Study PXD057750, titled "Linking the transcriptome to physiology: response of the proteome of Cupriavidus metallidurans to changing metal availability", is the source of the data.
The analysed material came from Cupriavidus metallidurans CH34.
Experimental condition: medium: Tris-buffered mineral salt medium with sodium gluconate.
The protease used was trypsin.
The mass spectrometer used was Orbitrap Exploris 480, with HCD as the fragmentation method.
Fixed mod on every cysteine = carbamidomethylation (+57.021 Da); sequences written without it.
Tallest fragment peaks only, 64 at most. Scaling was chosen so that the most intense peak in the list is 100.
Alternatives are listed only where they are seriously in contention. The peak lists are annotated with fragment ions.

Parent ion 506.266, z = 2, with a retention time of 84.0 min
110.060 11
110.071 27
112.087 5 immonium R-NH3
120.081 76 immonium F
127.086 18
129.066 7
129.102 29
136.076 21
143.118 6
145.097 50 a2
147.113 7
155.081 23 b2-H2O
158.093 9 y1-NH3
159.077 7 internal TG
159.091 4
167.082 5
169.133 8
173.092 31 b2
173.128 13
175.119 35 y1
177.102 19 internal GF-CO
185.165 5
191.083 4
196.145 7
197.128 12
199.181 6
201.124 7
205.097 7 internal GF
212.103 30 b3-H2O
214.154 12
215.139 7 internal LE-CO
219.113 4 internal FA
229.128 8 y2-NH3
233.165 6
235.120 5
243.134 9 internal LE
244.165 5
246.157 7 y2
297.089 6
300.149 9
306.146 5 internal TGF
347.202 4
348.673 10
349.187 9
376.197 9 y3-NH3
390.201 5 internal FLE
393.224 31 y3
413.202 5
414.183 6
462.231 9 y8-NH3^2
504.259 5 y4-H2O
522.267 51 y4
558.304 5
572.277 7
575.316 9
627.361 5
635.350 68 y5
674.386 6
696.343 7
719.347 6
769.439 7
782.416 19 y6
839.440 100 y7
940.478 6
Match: ATGFLEFAR (confident, 99%)
Mods: none | Formula: C47H70N12O13 | Backbone bonds with an ion: 7 of 8 | Protein: Glutamate synthase, 4Fe-4S protein, small subunit (gltD, Q1LI92)